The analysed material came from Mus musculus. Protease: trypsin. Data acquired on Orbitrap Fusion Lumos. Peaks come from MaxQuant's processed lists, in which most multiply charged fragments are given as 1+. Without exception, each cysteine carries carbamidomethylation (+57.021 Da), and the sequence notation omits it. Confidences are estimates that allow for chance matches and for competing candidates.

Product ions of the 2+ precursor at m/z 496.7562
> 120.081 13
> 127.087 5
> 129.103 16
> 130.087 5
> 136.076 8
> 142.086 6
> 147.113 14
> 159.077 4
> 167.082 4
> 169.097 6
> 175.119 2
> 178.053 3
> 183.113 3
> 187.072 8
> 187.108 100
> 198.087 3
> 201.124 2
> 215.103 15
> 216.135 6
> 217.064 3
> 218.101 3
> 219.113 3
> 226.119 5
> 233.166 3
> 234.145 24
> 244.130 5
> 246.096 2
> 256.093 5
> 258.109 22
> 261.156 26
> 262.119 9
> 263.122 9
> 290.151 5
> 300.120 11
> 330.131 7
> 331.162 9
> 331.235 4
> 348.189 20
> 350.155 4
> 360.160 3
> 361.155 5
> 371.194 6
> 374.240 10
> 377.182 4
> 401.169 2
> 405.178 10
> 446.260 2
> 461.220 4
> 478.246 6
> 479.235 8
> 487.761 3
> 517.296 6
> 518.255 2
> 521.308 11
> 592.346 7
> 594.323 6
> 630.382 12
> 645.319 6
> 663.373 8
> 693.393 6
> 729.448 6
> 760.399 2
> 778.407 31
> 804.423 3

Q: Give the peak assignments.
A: 147.113 (y1 +K) | 261.156 (y2 +N) | 374.240 (y3 +L) | 521.308 (y4 +F) | 592.346 (y5 +A) | 778.407 (y7 +DA) | 215.103 (b2 +DV) | 330.131 (b3 +D) | 401.169 (b4 +A) | 129.103 (y1-18) | 130.087 (y1-17) | 244.130 (y2-17) | 760.399 (y7-18) | 187.108 (a2) | 159.077 (int DA-28) | 187.072 (int DA) | 219.113 (int AF) | 258.109 (int DAA) | 290.151 (int AAF) | 405.178 (int DAAF) | 120.081 (imm(F))

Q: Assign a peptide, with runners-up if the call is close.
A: DVDAAFLNK
Assignment confidence: 0.99

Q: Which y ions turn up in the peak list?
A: y1, y2, y3, y4, y5 and y7.